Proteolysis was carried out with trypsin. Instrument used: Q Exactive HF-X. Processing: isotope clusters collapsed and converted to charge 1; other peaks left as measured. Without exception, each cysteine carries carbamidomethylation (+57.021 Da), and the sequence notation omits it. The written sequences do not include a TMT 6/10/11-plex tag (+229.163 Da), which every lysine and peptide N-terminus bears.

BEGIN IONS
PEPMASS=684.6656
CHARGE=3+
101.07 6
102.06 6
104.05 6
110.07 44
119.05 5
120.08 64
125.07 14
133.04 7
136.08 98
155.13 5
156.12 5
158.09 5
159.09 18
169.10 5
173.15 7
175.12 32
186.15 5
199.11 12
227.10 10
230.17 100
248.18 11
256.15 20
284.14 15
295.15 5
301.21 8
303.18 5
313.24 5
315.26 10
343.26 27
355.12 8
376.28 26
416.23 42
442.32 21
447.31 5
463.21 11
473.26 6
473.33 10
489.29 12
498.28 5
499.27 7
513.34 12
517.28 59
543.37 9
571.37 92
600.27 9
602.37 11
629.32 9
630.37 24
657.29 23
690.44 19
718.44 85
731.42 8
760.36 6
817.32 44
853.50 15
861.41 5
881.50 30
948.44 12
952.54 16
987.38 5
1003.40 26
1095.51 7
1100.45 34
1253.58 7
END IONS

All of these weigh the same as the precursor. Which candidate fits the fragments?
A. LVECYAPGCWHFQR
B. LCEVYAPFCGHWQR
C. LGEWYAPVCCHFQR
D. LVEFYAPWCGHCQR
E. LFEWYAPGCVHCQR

Pick D, LVEFYAPWCGHCQR. Matched b and y ions per candidate: 5 for A, 3 for B, 3 for C, 14 for D and 5 for E.

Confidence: almost certain
Interpreted peaks:
175.12 y_1+
303.18 y_2+
463.21 y_3+
600.27 y_4+
657.29 y_5+
817.32 y_6+
1003.40 y_7+
1100.45 y_8+
343.26 b_1+
442.32 b_2+
571.37 b_3+
718.44 b_4+
881.50 b_5+
952.54 b_6+
158.09 y_1-NH3+
315.26 a_1+
543.37 a_3+
690.44 a_4+
853.50 a_5+
169.10 int. AP
256.15 int. PW-CO
284.14 int. PW
355.12 int. CGH
101.07 imm Q
102.06 imm E
110.07 imm H
120.08 imm F
133.04 imm C(cam)
136.08 imm Y
159.09 imm W
230.17 whole tag